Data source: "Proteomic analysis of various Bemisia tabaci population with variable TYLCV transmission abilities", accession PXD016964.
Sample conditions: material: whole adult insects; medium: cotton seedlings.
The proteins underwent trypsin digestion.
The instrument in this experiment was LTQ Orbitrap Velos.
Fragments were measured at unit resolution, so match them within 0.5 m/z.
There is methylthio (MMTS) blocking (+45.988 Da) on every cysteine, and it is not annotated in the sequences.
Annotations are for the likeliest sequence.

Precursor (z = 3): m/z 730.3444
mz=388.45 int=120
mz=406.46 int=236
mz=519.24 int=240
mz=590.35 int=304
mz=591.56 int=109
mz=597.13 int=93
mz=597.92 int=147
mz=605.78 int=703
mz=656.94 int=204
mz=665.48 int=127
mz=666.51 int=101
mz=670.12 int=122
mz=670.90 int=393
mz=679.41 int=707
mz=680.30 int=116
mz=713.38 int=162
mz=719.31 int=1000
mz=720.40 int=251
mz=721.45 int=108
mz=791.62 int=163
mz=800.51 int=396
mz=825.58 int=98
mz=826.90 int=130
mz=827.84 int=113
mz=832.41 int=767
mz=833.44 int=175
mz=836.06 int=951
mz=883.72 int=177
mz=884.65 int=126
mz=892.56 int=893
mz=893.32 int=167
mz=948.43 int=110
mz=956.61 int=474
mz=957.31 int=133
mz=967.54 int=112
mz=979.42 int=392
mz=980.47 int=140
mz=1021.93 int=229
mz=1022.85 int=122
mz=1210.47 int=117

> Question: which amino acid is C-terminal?
K = lysine.

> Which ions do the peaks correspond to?
719.31 y6, 836.06 b15²⁺, 892.56 b16²⁺, 832.41 y7, 679.41 b12²⁺, 605.78 b11²⁺, 956.61 b17²⁺, 800.51 b14²⁺, 979.42 y8, 590.35 y5, 720.40 y6 M+1, 519.24 y4, 1021.93 b18²⁺, 833.44 y7 M+1, 980.47 y8 M+1, 826.90 b15-H2O²⁺, 1210.47 b11

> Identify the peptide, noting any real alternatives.
NHPLLCGADNEFIEALQMK
Estimated confidence: 99%

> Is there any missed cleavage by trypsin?
Missed cleavages: none.

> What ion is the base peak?
The signal at m/z 719.31 is annotated y6: the last 6 residues (EALQMK), charge 1+.

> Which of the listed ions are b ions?
b11, b12, b14, b15, b16, b17 and b18.